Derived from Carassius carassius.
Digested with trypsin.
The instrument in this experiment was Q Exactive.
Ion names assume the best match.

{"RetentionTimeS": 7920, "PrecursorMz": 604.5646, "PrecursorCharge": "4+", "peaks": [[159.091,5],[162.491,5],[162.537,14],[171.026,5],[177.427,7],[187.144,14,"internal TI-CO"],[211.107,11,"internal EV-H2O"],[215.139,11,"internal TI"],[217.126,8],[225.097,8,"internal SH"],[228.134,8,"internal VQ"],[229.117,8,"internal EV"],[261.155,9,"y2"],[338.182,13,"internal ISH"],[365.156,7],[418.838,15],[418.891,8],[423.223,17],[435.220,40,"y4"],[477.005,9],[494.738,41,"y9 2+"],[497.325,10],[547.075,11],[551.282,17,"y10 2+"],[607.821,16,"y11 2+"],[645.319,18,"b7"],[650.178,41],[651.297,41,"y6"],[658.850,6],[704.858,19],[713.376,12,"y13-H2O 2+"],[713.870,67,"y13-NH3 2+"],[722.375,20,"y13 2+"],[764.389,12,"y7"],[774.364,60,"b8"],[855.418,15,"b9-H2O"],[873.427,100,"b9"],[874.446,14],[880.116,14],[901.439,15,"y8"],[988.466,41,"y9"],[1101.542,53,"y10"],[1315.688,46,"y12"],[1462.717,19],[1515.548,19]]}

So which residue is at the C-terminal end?
Residue: lysine (K).

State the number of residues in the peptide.
The peptide has 23 residues.

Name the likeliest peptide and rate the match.
SKVGSADEVVQTIISHITDSSNK
Reliability: 99%

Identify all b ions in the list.
b7, b8 and b9.

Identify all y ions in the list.
y2, y4, y6, y7, y8, y9, y10, y11, y12 and y13.